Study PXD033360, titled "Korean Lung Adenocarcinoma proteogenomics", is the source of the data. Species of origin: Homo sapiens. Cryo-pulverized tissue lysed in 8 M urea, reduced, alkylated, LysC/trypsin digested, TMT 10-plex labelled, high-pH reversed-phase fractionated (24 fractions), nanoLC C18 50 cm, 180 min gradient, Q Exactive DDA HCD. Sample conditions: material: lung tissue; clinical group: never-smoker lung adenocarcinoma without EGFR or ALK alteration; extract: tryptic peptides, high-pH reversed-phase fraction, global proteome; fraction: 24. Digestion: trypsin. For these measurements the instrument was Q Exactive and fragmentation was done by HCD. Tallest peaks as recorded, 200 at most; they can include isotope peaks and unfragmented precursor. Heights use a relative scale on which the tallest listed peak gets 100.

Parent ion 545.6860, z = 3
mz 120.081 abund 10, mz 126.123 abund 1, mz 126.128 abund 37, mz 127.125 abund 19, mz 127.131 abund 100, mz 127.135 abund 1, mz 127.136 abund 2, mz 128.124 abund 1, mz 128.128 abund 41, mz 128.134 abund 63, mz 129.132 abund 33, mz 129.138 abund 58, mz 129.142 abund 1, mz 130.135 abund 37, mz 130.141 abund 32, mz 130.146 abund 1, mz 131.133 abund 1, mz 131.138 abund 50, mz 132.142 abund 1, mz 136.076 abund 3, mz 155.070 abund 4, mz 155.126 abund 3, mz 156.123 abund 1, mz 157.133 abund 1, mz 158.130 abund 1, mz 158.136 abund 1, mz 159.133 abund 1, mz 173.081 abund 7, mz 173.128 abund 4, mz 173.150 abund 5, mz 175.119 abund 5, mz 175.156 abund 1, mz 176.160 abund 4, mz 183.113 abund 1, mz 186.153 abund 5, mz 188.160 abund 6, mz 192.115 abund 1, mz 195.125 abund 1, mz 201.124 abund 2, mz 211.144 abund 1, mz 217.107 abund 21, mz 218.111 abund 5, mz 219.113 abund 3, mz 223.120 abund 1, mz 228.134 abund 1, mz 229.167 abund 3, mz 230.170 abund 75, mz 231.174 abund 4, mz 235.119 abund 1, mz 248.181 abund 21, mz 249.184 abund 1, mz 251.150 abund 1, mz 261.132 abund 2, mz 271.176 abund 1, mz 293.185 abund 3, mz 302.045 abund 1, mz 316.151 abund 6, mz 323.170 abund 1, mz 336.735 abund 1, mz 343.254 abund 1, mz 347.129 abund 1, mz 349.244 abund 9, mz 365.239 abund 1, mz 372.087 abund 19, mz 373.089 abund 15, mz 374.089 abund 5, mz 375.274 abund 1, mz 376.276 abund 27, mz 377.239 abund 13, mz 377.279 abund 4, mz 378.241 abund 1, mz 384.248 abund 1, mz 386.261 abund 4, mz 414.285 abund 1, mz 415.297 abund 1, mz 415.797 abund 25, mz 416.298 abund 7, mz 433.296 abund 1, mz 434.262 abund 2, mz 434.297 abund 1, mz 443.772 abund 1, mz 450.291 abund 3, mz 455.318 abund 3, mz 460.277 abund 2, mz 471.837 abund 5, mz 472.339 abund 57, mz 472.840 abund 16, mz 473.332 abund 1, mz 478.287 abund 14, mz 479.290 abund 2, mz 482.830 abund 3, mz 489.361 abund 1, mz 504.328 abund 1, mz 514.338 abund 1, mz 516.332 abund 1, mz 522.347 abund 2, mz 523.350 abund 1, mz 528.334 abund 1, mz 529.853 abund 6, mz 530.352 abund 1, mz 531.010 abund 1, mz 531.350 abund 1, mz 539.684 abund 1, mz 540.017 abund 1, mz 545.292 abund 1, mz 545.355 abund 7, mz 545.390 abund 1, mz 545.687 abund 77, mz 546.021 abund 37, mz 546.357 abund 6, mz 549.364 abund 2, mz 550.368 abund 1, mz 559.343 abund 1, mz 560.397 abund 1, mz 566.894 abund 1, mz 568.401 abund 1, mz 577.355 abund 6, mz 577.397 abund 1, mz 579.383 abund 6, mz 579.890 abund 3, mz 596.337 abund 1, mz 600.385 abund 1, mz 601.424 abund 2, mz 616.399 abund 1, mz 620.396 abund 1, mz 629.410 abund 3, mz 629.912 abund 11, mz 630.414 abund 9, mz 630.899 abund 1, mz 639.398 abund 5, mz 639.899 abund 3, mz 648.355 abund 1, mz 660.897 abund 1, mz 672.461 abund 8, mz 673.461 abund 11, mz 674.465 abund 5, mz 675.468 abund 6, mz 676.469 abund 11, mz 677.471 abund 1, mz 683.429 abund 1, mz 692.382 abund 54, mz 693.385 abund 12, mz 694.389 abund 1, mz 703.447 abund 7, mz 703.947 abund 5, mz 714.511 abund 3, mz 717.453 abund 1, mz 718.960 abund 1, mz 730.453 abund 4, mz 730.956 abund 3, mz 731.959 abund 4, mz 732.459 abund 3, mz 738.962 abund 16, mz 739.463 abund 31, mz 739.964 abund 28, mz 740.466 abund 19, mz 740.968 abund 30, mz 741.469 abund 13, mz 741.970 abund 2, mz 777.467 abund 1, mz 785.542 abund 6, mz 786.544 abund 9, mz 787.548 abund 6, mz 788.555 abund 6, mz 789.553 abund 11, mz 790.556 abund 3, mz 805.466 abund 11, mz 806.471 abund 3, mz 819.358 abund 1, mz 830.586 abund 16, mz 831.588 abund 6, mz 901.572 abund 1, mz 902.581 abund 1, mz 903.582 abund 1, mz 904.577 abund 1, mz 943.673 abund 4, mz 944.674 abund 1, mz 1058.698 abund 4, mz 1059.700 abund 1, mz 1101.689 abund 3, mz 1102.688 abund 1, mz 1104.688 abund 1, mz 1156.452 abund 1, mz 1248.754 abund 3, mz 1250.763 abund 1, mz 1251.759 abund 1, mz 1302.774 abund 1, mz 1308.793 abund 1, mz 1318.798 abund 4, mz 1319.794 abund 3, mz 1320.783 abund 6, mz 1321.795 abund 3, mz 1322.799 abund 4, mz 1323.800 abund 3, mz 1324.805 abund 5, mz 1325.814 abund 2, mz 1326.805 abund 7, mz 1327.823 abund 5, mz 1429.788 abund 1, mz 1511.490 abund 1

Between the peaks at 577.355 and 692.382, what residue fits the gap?
Between the peaks lies a gap of 115.027, matching aspartate (D), for which the residue mass is 115.027.

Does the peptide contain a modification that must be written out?
Yes, report a TMT 6/10/11-plex tag on the N-terminus, a TMT 6/10/11-plex tag on K7 and a TMT 6/10/11-plex tag on K8.

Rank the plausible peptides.
1) (tmt)-FTVDLPK(tmt)K(tmt) (high, 99%)

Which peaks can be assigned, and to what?
376.276 y1 | 830.586 y3 | 415.797 y3^2 | 943.673 y4 | 472.339 y4^2 | 1058.698 y5 | 529.853 y5^2 | 579.383 y6^2 | 629.912 y7^2 | 377.239 b1 | 478.287 b2 | 577.355 b3 | 692.382 b4 | 805.466 b5 | 460.277 b2-H2O | 559.343 b3-H2O | 349.244 a1 | 450.291 a2 | 549.364 a3 | 777.467 a5 | 539.684 p-H2O^3 | 545.687 p^3 | 316.151 int. TVD | 568.401 int. LPK(tmt) | 683.429 int. DLPK(tmt) | 120.081 immonium F | 230.170 tag ion | 126.123 reporter ion | 126.128 reporter ion | 127.125 reporter ion | 127.131 reporter ion | 127.135 reporter ion | 127.136 reporter ion | 128.124 reporter ion | 128.128 reporter ion | 128.134 reporter ion | 129.132 reporter ion | 129.138 reporter ion | 129.142 reporter ion | 130.135 reporter ion | 130.141 reporter ion | 130.146 reporter ion | 131.133 reporter ion | 131.138 reporter ion | 132.142 reporter ion iso1 | 231.174 tag ion iso1 | 377.279 y1 iso1 | 378.241 b1 iso1 | 416.298 y3^2 iso1 | 472.840 y4^2 iso1 | 479.290 b2 iso1 | 530.352 y5^2 iso1 | 540.017 p-H2O^3 iso1 | 546.021 p^3 iso1 | 546.357 p^3 iso2 | 550.368 a3 iso1 | 579.890 y6^2 iso1 | 630.414 y7^2 iso1 | 693.385 b4 iso1 | 694.389 b4 iso2 | 806.471 b5 iso1 | 831.588 y3 iso1 | 944.674 y4 iso1 | 1059.700 y5 iso1

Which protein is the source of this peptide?
Eukaryotic peptide chain release factor subunit 1 (ETF1, P62495), residues 172 to 179.

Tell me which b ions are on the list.
b1, b2, b3, b4 and b5.

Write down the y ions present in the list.
y1, y3, y4, y5, y6 and y7.